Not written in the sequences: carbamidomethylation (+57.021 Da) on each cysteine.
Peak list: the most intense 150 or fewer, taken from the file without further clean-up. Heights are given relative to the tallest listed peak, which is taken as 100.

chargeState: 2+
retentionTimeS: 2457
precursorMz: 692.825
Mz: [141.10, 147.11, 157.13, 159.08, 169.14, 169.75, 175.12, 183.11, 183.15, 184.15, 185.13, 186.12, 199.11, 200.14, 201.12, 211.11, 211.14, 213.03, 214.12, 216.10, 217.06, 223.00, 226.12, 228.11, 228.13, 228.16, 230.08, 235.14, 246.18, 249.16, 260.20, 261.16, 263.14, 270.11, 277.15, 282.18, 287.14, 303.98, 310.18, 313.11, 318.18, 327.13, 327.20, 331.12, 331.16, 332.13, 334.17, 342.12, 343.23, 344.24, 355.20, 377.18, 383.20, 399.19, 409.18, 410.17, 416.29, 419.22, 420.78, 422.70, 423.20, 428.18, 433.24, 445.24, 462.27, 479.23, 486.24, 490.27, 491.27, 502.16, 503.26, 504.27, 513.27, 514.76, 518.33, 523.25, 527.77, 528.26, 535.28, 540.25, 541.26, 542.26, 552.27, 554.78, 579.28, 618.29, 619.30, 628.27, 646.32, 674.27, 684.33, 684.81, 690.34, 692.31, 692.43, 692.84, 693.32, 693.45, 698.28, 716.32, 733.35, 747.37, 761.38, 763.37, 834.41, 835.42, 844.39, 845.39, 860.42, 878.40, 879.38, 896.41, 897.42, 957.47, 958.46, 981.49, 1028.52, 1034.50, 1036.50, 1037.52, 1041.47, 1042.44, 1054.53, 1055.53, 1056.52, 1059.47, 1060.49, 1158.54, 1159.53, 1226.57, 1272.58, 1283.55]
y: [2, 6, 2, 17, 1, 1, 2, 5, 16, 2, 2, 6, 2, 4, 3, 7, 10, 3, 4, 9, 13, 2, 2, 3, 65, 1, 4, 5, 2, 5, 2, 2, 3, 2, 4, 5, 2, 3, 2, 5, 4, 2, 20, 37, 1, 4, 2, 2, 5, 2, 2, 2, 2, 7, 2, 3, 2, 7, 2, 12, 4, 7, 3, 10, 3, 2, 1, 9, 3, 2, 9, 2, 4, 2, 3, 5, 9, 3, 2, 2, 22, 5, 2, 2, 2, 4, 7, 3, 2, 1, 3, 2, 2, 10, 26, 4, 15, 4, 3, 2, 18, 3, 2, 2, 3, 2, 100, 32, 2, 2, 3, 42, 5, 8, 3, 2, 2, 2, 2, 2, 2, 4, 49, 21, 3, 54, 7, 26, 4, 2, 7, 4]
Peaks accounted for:
147.11	y1
246.18	y2
343.23	y3
503.26	y4
618.29	y5
844.39	y7
422.70	y7^2
957.47	y8
1054.53	y9
527.77	y9^2
1226.57	y11
159.08	b2
216.10	b3
331.12	b4
428.18	b5
541.26	b6
486.24	y4-17
1036.50	y9-18
313.11	b4-18
410.17	b5-18
523.25	b6-18
513.27	a6
183.15	PL-28 internal
211.14	PL internal
230.08	GGD internal
270.11	GDP internal
502.16	PEDC internal
552.27	PLPED internal
698.28	PEDCPV internal
184.15	PL-28 internal isotope
332.13	b4 isotope
344.24	y3 isotope
423.20	y7^2 isotope
504.27	y4 isotope
528.26	y9^2 isotope
542.26	b6 isotope
845.39	y7 isotope
1055.53	y9 isotope
1056.52	y9 2nd isotope
Top hit: TGGDPLPEDCPVK (99%)
Formula: C58H93N15O22S
Bonds covered: 10 of 12
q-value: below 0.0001
Protein match: E3 ubiquitin-protein ligase RNF213 (LOC509283, A0A3Q1LV49)
Residues: 655-667
Organism: Bos taurus
Precursor neutral mass: 1383.635 Da
Order taken from the database: T1-G2, P7-E8

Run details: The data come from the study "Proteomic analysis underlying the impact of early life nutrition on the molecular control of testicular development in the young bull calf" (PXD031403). Organism(s): Bos taurus. Recorded for this sample: material: testes parenchyma. For digestion, trypsin was used. Spectra were recorded on Q Exactive using HCD fragmentation.